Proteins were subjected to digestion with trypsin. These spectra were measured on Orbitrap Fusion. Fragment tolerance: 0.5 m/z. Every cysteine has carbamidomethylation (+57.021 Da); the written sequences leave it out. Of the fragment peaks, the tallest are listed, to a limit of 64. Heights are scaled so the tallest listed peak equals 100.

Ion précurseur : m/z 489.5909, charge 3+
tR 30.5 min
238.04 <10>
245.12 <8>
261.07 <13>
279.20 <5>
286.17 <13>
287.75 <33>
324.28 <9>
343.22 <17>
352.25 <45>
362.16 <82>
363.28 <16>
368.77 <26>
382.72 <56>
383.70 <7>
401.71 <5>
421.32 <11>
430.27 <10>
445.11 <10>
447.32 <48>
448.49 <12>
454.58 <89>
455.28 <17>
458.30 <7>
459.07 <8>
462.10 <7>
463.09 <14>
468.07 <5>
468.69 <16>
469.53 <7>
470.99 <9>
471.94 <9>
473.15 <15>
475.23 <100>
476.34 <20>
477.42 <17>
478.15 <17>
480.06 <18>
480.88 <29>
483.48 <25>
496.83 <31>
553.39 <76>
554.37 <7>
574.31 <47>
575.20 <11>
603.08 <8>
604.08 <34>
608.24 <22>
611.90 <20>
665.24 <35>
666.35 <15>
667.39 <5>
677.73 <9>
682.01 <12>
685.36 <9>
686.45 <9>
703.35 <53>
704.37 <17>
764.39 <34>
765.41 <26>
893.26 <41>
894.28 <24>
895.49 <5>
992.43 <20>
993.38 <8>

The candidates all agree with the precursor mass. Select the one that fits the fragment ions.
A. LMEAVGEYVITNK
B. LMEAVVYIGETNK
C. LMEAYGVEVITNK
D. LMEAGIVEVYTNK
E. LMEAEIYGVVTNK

Option: C; peptide: LMEAYGVEVITNK.

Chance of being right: 0.99
Interpreted peaks: 261.07: y(2), 362.16: y(3), 475.23: y(4), 574.31: y(5), 287.75: y(5) 2+, 703.35: y(6), 352.25: y(6) 2+, 401.71: y(7) 2+, 430.27: y(8) 2+, 611.90: y(11) 2+, 245.12: b(2), 445.11: b(4), 608.24: b(5), 665.24: b(6), 764.39: b(7), 382.72: b(7) 2+, 893.26: b(8), 447.32: b(8) 2+, 992.43: b(9), 496.83: b(9) 2+, 553.39: b(10) 2+, 604.08: b(11) 2+, 458.30: y(4)-NH3, 685.36: y(6)-H2O, 421.32: y(8)-H2O 2+, 324.28: b(6)-H2O 2+, 363.28: y(3) 13C, 476.34: y(4) 13C, 575.20: y(5) 13C, 666.35: b(6) 13C, 704.37: y(6) 13C, 894.28: b(8) 13C, 993.38: b(9) 13C